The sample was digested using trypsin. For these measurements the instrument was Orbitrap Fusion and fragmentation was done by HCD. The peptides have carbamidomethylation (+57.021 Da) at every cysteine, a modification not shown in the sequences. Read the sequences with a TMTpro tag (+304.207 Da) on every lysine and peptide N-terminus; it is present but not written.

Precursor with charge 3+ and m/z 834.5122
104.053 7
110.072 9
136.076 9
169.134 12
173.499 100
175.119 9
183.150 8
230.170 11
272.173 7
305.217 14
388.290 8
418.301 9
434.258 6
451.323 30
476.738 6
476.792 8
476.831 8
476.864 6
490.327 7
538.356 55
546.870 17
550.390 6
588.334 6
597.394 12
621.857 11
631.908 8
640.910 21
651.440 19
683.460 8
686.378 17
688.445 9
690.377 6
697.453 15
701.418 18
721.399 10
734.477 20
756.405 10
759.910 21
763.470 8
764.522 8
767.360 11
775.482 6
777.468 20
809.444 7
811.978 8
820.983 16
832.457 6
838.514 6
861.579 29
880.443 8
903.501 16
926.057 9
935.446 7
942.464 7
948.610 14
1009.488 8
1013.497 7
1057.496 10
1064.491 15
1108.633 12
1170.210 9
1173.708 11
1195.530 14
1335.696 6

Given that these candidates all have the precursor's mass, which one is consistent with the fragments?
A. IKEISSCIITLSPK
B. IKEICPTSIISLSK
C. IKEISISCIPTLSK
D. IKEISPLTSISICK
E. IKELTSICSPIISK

Candidate E. Matched b and y ions by option: 5 for A, 7 for B, 7 for C, 4 for D and 16 for E.

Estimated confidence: 0.99
Annotation: 305.217: intact tag, 418.301: b1, 451.323: y1, 490.327: b3^2, 538.356: y2, 546.870: b4^2, 597.394: b5^2, 631.908: b6-H2O^2, 640.910: b6^2, 651.440: y3, 688.445: b7-H2O^2, 697.453: b7^2, 764.522: y4, 777.468: b8^2, 811.978: b9-H2O^2, 820.983: b9^2, 861.579: y5, 926.057: b11^2, 948.610: y6, 1108.633: y7